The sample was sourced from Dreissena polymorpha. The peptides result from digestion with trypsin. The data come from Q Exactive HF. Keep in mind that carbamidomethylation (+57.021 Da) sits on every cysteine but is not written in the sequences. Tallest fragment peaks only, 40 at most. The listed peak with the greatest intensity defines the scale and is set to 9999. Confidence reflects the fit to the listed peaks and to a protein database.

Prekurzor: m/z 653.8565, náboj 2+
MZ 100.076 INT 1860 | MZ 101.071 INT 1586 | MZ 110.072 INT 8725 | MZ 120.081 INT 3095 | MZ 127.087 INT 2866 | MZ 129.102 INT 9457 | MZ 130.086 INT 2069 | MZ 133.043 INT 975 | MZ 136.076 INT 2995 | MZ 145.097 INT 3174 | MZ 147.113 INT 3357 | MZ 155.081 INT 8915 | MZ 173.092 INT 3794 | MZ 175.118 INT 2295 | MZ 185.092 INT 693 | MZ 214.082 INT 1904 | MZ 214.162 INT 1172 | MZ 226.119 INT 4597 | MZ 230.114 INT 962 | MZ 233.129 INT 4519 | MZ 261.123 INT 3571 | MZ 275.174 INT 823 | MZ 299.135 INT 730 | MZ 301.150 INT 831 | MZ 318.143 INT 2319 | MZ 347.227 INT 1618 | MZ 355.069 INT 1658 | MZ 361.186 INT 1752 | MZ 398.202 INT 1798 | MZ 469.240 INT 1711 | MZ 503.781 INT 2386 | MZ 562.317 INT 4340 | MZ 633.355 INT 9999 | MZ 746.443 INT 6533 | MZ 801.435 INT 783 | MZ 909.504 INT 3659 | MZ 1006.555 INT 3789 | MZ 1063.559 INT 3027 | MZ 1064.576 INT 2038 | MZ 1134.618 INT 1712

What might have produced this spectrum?
ATAGPYIASQTVK 99%

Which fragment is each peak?
m/z 101.071: imm(Q)
m/z 129.102: y(1)-H2O+
m/z 130.086: y(1)-NH3+
m/z 136.076: imm(Y)
m/z 145.097: a(2)+
m/z 147.113: y(1)+
m/z 155.081: b(2)-H2O+
m/z 173.092: b(2)+
m/z 226.119: b(3)-H2O+
m/z 230.114: internal QT
m/z 233.129: internal PY-CO
m/z 261.123: internal PY
m/z 301.150: b(4)+
m/z 318.143: internal GPY
m/z 347.227: y(3)+
m/z 398.202: b(5)+
m/z 503.781: y(9)++
m/z 562.317: y(5)+
m/z 633.355: y(6)+
m/z 746.443: y(7)+
m/z 909.504: y(8)+
m/z 1006.555: y(9)+
m/z 1134.618: y(11)+

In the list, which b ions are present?
b2, b4 and b5.

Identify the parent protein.
Proteasome subunit beta (DPMN_171517, A0A9D4DZV2), residues 69 to 81 (shared; other genes: 1).